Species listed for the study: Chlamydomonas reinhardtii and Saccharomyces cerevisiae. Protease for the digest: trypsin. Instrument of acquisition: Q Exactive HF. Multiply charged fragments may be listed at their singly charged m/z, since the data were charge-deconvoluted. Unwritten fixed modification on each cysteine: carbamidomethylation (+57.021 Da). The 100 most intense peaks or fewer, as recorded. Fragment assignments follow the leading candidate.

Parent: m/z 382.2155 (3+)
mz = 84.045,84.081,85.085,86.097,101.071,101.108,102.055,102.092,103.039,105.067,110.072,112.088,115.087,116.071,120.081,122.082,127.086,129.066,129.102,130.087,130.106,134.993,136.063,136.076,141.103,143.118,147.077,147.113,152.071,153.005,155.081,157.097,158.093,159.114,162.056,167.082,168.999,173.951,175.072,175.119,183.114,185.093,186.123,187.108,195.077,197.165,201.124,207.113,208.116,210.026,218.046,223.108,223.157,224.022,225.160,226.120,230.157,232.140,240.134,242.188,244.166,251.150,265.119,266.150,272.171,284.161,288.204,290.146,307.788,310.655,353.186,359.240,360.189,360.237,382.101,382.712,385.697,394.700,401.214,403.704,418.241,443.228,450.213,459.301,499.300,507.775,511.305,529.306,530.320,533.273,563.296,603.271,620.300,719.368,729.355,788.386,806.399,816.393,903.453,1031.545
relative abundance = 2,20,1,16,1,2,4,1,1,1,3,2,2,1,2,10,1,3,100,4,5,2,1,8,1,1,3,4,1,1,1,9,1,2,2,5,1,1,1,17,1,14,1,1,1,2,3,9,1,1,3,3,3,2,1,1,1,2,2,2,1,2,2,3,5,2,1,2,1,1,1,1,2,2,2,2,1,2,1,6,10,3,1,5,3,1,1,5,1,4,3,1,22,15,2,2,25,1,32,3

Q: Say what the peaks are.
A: 175.12 y1 +R, 290.15 y2 +D, 418.24 y3 +K, 533.27 y4 +D, 620.30 y5 +S, 310.66 y5^2, 719.37 y6 +V, 360.19 y6^2, 806.40 y7 +S, 403.70 y7^2, 903.45 y8 +P, 1031.55 y9 +K, 242.19 b2 +IK, 158.09 y1-NH3, 401.21 y3-NH3, 603.27 y5-NH3, 788.39 y7-H2O, 394.70 y7-H2O^2, 443.23 y8-H2O^2, 225.16 b2-NH3, 266.15 PSV-H2O internal, 284.16 PSV internal, 84.08 K-NH3 immonium, 86.10 L/I immonium, 101.11 K immonium, 112.09 R-NH3 immonium, 85.09 K-NH3 immonium M+1

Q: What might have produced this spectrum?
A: IKPSVSDKDR (firm)

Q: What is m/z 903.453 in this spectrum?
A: That peak, m/z 903.453, is y8: the last 8 residues (PSVSDKDR), charge 1+.